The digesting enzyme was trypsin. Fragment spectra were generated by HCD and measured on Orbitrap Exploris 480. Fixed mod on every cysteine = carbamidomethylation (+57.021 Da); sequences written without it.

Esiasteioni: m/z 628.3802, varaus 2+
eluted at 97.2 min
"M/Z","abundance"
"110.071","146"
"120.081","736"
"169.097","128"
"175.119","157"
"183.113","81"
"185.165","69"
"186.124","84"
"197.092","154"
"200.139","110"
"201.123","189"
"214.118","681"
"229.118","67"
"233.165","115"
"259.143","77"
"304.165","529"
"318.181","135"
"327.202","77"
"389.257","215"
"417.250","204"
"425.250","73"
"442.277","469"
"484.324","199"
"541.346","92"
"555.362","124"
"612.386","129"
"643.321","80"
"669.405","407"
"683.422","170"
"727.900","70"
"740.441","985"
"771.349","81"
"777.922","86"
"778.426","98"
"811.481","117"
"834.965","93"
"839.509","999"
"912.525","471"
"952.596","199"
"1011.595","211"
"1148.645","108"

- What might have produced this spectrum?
  1. VGFIVANAPVIR (firm)

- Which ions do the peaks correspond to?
  120.081 is immonium F | 169.097 is int AP | 175.119 is y1 | 304.165 is b3 | 318.181 is int GFI | 389.257 is a4 | 417.250 is b4 | 484.324 is y4 | 555.362 is y5 | 669.405 is y6 | 740.441 is y7 | 839.509 is y8 | 952.596 is y9
Probable second peptide in the scan: VNLTSAFHVTQAAVPGLR (3+, m/z 627.68): 214.118 is b2 | 327.202 is b3 | 442.277 is y4 | 541.346 is y5 | 612.386 is y6 | 683.422 is y7 | 811.481 is y8 | 912.525 is y9 | 1011.595 is y10